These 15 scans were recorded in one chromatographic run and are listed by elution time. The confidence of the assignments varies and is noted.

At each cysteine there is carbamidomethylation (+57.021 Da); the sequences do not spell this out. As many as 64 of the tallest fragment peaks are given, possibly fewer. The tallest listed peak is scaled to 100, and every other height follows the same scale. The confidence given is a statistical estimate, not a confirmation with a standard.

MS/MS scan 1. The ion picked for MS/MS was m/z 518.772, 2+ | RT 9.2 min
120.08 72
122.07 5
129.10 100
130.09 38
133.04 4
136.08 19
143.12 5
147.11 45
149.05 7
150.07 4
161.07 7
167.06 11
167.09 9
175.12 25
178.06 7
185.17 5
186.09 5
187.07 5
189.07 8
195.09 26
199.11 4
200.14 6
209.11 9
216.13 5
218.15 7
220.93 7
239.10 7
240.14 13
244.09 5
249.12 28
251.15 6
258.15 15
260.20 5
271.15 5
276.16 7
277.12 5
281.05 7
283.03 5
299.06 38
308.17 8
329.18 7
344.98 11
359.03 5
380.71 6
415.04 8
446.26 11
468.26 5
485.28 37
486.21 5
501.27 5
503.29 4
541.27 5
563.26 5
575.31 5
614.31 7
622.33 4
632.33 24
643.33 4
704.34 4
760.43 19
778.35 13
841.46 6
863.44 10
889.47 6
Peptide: FEKGEGIEK
Conf.: 90%
Calculated mass: 1035.5237 Da; Explained intensity: 48%; Bonds covered: 7 of 8; Observed mass: 1035.529 Da
Labelled peaks: 120.08 [Imm-F] | 129.10 [y1-H2O] | 130.09 [y1-NH3] | 147.11 [y1] | 244.09 [int GEG] | 249.12 [a2] | 258.15 [y2-H2O] | 276.16 [y2] | 277.12 [b2] | 380.71 [y7 2+] | 446.26 [y4] | 575.31 [y5] | 614.31 [y6-H2O] | 632.33 [y6] | 760.43 [y7] | 889.47 [y8]

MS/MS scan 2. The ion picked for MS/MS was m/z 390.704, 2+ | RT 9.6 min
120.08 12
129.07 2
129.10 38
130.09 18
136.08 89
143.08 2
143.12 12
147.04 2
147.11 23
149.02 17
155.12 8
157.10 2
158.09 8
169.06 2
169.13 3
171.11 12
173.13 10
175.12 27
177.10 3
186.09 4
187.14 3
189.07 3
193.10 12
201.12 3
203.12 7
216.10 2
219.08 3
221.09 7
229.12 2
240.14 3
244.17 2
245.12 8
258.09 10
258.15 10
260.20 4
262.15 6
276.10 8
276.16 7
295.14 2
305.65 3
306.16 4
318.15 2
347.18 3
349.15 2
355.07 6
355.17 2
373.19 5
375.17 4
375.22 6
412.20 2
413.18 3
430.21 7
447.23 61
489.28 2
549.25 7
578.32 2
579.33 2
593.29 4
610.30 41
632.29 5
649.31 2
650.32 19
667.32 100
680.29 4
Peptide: LGYGQSR
Conf.: 85%
Other possibilities: anything else [15%]
Calculated mass: 779.3926 Da; Explained intensity: 59%; Bonds covered: 5 of 6; Observed mass: 779.393 Da
Labelled peaks: 136.08 [Imm-Y] | 143.12 [a2] | 158.09 [y1-NH3] | 171.11 [b2] | 175.12 [y1] | 186.09 [int GQ] | 193.10 [int GY-CO] | 216.10 [int QS] | 221.09 [int GY] | 245.12 [y2-NH3] | 262.15 [y2] | 305.65 [y5 2+] | 349.15 [int YGQ] | 373.19 [b4-H2O] | 430.21 [y4-NH3] | 447.23 [y4] | 610.30 [y5] | 649.31 [y6-H2O] | 667.32 [y6]

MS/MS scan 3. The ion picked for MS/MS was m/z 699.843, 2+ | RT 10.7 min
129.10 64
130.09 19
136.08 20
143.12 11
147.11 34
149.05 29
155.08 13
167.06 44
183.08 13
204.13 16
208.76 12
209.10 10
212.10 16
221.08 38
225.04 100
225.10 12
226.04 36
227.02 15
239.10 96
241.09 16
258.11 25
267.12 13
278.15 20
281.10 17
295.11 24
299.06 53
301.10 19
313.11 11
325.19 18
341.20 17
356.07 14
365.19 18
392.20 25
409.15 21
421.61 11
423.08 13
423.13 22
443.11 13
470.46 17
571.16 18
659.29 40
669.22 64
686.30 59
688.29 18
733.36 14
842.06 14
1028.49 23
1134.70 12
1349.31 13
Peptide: EAGLASHYTQHGK
Conf.: 85%
Other possibilities: anything else [15%]
Calculated mass: 1397.6688 Da; Explained intensity: 20%; Bonds covered: 6 of 12; Observed mass: 1397.671 Da
Labelled peaks: 129.10 [y1-H2O] | 130.09 [y1-NH3] | 136.08 [Imm-Y] | 147.11 [y1] | 183.08 [b2-H2O] | 204.13 [y2] | 258.11 [b3] | 341.20 [y3] | 733.36 [y6] | 1028.49 [y9]

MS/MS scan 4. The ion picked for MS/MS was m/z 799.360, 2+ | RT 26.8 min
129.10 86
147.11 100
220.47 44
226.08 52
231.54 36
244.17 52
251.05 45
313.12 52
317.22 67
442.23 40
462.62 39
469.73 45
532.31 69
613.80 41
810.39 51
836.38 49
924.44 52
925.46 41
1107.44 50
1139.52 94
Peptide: GSENATNNYDGSAGIK
Conf.: 90%
Calculated mass: 1596.7016 Da; Explained intensity: 47%; Bonds covered: 6 of 15; Observed mass: 1596.705 Da
Labelled peaks: 129.10 [y1-H2O] | 147.11 [y1] | 317.22 [y3] | 532.31 [y6] | 810.39 [y8] | 924.44 [y9] | 1139.52 [y11]

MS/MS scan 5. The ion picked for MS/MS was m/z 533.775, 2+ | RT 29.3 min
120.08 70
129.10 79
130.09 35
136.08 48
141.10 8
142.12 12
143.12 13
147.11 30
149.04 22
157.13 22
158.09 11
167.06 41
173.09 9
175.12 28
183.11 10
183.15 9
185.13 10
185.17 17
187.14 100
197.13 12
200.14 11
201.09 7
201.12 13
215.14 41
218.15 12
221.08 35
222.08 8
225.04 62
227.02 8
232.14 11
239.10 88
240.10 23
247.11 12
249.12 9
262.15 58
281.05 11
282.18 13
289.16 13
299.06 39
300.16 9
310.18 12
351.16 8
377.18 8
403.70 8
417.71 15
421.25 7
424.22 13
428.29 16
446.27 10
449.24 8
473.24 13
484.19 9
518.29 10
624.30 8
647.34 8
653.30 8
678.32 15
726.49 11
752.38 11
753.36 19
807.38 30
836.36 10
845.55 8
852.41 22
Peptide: TIVEAENYK
Conf.: 90%
Calculated mass: 1065.5342 Da; Explained intensity: 30%; Bonds covered: 5 of 8; Observed mass: 1065.535 Da
Labelled peaks: 129.10 [y1-H2O] | 130.09 [y1-NH3] | 136.08 [Imm-Y] | 147.11 [y1] | 187.14 [a2] | 197.13 [b2-H2O] | 215.14 [b2] | 300.16 [int VEA] | 310.18 [y2] | 424.22 [y3] | 624.30 [y5] | 852.41 [y7]

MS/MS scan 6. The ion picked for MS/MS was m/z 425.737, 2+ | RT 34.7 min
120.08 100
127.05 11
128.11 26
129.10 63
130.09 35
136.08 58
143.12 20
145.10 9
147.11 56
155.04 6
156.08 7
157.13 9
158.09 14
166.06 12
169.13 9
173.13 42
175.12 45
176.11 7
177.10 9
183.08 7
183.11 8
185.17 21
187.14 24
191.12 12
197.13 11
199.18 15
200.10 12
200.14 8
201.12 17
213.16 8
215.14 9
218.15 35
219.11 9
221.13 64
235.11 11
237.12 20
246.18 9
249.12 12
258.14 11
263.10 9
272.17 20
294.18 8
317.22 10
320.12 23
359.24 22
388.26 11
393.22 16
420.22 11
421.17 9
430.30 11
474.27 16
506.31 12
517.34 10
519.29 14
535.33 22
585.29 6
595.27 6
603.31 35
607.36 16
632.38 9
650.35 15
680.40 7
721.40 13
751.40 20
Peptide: VTDFGIAK
Conf.: 95%
Calculated mass: 849.4596 Da; Explained intensity: 38%; Bonds covered: 6 of 7; Observed mass: 849.459 Da
Labelled peaks: 120.08 [Imm-F] | 129.10 [y1-H2O] | 130.09 [y1-NH3] | 147.11 [y1] | 173.13 [a2] | 183.11 [b2-H2O] | 200.14 [y2-H2O] | 201.12 [b2] | 218.15 [y2] | 320.12 [int DFG] | 388.26 [y4] | 421.17 [int TDFG] | 535.33 [y5] | 650.35 [y6] | 751.40 [y7]

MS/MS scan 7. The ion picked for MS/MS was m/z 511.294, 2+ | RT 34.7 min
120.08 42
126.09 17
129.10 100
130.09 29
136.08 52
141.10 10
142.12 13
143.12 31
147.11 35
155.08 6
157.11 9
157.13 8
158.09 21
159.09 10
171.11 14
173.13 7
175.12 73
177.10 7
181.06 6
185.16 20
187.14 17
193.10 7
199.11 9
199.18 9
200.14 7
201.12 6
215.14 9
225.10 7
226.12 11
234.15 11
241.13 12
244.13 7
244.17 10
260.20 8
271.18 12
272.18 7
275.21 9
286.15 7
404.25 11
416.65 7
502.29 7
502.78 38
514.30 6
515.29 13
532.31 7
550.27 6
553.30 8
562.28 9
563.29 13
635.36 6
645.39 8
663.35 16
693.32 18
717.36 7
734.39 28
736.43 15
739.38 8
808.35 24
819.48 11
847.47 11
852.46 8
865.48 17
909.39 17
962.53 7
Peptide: (pyro)-QKYFLAIR
Conf.: 20%
Other possibilities: KDISMSVIK selected as M+1 [10%]; anything else [70%]
More than one sequence is compatible with the scan.
Observed mass: 1020.573 Da
Labelled peaks (first sequence): 120.08 [Imm-F] | 136.08 [Imm-Y] | 157.11 [y1-H2O] | 158.09 [y1-NH3] | 175.12 [y1] | 271.18 [y2-NH3] | 502.29 [parent-H2O 2+] | 502.78 [parent-NH3 2+] | 550.27 [b4] | 635.36 [a5] | 663.35 [b5] | 717.36 [b6-NH3] | 734.39 [b6] | 819.48 [a7] | 847.47 [b7]

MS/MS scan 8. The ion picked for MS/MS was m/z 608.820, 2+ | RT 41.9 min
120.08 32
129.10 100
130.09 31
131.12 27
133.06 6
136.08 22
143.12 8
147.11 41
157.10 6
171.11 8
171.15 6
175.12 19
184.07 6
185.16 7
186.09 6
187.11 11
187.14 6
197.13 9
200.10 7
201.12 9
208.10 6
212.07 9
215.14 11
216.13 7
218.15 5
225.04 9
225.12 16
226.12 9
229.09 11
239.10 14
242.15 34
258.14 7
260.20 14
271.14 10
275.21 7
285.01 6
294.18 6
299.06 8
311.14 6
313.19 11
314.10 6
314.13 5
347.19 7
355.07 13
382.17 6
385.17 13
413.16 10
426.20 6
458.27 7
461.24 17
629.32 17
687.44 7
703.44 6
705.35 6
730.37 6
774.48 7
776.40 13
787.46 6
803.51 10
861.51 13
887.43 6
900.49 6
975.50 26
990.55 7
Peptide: LQAQAMINAEK
Conf.: 98%
Calculated mass: 1215.6282 Da; Explained intensity: 40%; Bonds covered: 6 of 10; Observed mass: 1215.625 Da
Labelled peaks: 129.10 [y1-H2O] | 130.09 [y1-NH3] | 147.11 [y1] | 225.12 [b2-NH3] | 242.15 [b2] | 258.14 [y2-H2O] | 271.14 [int AQA] | 313.19 [b3] | 347.19 [y3] | 461.24 [y4] | 776.40 [y7] | 887.43 [y8-NH3] | 975.50 [y9]

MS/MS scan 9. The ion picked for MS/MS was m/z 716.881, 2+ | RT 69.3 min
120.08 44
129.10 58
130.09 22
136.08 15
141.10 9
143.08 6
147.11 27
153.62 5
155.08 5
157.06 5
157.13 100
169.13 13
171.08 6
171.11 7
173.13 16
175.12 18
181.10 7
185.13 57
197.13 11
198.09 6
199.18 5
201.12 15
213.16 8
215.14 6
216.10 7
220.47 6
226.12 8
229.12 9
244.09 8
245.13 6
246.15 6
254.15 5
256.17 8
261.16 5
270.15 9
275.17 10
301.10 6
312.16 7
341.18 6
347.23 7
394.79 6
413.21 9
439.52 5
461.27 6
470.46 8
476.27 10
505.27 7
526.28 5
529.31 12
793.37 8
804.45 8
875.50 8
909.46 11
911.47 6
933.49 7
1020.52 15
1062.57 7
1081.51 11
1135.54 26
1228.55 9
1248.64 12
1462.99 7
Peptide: AIIDSENTIESIK
Conf.: 99%
Calculated mass: 1431.7457 Da; Explained intensity: 44%; Bonds covered: 8 of 12; Observed mass: 1431.747 Da
Labelled peaks: 129.10 [y1-H2O] | 130.09 [y1-NH3] | 147.11 [y1] | 157.13 [a2] | 185.13 [b2] | 347.23 [y3] | 476.27 [y4] | 804.45 [y7] | 933.49 [y8] | 1020.52 [y9] | 1135.54 [y10] | 1248.64 [y11]

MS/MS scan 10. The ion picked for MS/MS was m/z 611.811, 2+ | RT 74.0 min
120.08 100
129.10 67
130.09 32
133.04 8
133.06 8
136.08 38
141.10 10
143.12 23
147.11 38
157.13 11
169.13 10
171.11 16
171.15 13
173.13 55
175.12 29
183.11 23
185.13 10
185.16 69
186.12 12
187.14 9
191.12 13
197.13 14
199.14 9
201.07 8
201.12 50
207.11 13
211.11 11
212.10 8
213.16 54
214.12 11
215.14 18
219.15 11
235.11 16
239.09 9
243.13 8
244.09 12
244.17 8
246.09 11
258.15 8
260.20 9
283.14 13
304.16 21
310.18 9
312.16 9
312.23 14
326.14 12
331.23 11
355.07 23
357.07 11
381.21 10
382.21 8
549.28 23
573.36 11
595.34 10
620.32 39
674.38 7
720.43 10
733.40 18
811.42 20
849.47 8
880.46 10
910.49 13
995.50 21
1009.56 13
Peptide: MNQEFIEALK
Conf.: 95%
Calculated mass: 1221.6064 Da; Explained intensity: 24%; Bonds covered: 7 of 9; Observed mass: 1221.607 Da
Labelled peaks: 120.08 [Imm-F] | 129.10 [y1-H2O] | 130.09 [y1-NH3] | 147.11 [y1] | 246.09 [b2] | 260.20 [y2] | 331.23 [y3] | 573.36 [y5] | 720.43 [y6] | 849.47 [y7]

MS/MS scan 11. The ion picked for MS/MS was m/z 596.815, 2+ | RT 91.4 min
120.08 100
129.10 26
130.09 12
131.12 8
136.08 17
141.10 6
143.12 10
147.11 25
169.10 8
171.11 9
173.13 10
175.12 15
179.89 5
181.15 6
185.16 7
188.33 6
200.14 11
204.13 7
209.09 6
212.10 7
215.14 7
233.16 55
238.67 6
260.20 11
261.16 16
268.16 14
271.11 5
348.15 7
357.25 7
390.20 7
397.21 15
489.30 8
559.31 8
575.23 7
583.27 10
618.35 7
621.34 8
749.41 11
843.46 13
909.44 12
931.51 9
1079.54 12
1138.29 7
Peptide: IGLCQMMVLK
Conf.: 95%
Calculated mass: 1191.6178 Da; Explained intensity: 24%; Bonds covered: 7 of 9; Observed mass: 1191.615 Da
Labelled peaks: 129.10 [y1-H2O] | 130.09 [y1-NH3] | 143.12 [a2] | 147.11 [y1] | 171.11 [b2] | 260.20 [y2] | 621.34 [y5] | 749.41 [y6] | 909.44 [y7] | 1079.54 [y9]

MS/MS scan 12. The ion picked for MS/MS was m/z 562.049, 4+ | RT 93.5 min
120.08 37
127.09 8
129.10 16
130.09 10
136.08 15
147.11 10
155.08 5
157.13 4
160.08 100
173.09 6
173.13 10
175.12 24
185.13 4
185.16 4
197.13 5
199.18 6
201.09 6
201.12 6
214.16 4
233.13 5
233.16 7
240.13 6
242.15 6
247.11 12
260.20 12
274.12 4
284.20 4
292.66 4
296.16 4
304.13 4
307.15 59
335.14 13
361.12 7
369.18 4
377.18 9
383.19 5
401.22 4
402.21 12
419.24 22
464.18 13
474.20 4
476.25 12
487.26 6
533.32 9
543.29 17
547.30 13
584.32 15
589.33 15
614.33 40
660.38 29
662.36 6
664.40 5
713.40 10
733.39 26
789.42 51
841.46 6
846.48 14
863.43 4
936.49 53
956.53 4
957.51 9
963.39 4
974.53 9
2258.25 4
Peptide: unassigned
Observed mass: 2244.167 Da
Seems to contain ions of: KGAATNAVQIAECLIK (3+), giving 147.11 [y1] | 260.20 [y2] | 533.32 [y4] | 543.29 [b6] | 614.33 [b7] | 662.36 [y5] | 713.40 [b8] | 733.39 [y6] | 846.48 [y7] | 974.53 [y8]

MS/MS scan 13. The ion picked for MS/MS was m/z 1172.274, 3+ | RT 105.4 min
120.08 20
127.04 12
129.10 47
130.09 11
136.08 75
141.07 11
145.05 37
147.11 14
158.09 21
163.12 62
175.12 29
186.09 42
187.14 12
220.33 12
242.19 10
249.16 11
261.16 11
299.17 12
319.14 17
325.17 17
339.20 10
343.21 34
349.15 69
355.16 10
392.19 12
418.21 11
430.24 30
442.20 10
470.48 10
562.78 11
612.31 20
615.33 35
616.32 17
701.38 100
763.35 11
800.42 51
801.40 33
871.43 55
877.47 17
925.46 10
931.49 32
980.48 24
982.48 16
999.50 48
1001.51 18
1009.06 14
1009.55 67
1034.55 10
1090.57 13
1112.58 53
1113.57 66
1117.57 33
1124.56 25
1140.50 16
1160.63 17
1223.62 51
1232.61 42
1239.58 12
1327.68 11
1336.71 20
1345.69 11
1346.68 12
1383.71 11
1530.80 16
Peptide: unidentified
Observed mass: 3513.800 Da

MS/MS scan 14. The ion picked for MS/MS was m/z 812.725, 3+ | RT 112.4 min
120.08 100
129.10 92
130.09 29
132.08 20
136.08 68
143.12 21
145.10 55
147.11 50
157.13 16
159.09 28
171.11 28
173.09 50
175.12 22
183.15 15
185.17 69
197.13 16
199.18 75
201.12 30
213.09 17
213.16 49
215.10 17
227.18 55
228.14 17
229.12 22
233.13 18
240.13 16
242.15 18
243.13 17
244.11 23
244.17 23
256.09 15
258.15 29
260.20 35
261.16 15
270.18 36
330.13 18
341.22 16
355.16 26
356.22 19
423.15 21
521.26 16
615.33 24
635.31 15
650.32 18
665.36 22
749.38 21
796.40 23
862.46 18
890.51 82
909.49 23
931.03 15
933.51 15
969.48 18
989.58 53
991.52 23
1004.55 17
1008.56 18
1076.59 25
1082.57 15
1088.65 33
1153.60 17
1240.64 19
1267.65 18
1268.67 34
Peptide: no reliable match
Observed mass: 2435.153 Da

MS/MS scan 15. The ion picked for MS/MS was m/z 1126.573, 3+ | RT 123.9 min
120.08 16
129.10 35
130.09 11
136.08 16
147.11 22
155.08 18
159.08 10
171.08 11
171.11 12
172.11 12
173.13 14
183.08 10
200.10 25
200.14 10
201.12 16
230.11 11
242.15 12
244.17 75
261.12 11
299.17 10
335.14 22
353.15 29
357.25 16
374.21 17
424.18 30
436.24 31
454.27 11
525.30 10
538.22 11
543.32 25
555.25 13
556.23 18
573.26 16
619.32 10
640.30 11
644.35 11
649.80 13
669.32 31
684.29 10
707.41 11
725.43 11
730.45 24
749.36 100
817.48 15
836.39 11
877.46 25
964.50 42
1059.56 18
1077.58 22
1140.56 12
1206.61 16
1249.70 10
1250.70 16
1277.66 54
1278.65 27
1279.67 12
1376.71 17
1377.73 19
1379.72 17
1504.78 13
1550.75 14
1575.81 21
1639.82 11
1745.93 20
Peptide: TVSLAASLISNGDADTIVVGGSENMSASPYLIPK
Conf.: 60%
Other possibilities: anything else [40%]
Observed mass: 3376.697 Da
Labelled peaks: 129.10 [y1-H2O] | 130.09 [y1-NH3] | 136.08 [Imm-Y] | 147.11 [y1] | 173.13 [a2] | 201.12 [b2] | 230.11 [int AAS] | 244.17 [y2] | 357.25 [y3] | 374.21 [int PYL] | 454.27 [b5-H2O] | 525.30 [b6-H2O] | 543.32 [b6] | 725.43 [b8-H2O] | 730.45 [y6] | 817.48 [y7] | 1550.75 [y15]

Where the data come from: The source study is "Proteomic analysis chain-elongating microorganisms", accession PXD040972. Conditions of this sample: organism: Clostridium kluyveri-dominated enrichment culture; material: cell pellet; medium: mineral medium. Proteins were digested with trypsin. Which instrument and fragmentation? Q Exactive and HCD.